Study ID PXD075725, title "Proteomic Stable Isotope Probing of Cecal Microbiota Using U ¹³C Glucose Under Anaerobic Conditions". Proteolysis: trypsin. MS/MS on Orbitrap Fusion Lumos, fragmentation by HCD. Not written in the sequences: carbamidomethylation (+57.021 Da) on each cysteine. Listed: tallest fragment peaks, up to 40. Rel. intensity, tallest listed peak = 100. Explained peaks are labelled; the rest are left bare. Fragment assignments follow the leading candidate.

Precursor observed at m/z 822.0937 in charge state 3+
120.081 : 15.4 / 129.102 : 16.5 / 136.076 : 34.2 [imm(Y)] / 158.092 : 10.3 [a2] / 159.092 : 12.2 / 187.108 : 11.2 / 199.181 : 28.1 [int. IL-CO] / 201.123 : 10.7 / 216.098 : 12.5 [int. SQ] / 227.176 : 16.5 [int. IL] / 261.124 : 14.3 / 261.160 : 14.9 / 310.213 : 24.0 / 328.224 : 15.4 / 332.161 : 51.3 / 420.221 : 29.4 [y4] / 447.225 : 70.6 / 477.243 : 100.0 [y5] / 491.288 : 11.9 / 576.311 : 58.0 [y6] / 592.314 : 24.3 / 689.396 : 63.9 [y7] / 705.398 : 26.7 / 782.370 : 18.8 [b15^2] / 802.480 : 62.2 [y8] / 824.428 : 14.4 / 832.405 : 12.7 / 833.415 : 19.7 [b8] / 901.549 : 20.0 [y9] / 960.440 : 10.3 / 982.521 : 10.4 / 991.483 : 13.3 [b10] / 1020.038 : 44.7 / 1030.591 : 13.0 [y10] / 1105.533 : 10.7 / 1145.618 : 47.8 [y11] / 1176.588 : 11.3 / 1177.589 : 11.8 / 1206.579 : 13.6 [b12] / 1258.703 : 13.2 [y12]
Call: NALKDAGYSASQIDEVILVGGSTR - 0.90
Modified residues: none
Mass error: -0.5 ppm
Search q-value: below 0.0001
Precursor neutral mass: 2463.259 Da